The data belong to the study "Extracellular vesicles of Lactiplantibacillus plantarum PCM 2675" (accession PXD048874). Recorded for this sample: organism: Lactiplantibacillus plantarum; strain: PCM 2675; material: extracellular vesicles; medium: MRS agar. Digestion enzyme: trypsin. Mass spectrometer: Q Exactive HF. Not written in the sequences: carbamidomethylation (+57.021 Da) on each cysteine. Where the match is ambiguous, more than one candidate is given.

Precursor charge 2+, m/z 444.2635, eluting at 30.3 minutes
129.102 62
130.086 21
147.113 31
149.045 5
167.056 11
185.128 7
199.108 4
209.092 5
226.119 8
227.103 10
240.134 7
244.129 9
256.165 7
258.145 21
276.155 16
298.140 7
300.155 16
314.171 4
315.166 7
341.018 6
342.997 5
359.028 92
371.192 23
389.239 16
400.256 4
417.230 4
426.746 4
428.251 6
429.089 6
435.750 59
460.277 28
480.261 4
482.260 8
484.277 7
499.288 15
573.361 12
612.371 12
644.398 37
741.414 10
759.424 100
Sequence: KDAIALEK
Match confidence: almost certain, 99%
Close rivals: -
Matched intensity: 78%
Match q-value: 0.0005
Neutral mass: 886.512 Da
Annotated peaks:
129.102: y1-H2O
130.086: y1-NH3
147.113: y1
185.128: internal AI
226.119: b2-H2O
227.103: b2-NH3
244.129: b2
256.165: internal AIA
258.145: y2-H2O
276.155: y2
298.140: b3-NH3
300.155: internal DAI
314.171: internal ALE
315.166: b3
371.192: internal DAIA
389.239: y3
400.256: a4
428.251: b4
435.750: prec-NH3(2+)
460.277: y4
482.260: b5-NH3
499.288: b5
573.361: y5
612.371: b6
644.398: y6
741.414: b7
759.424: y7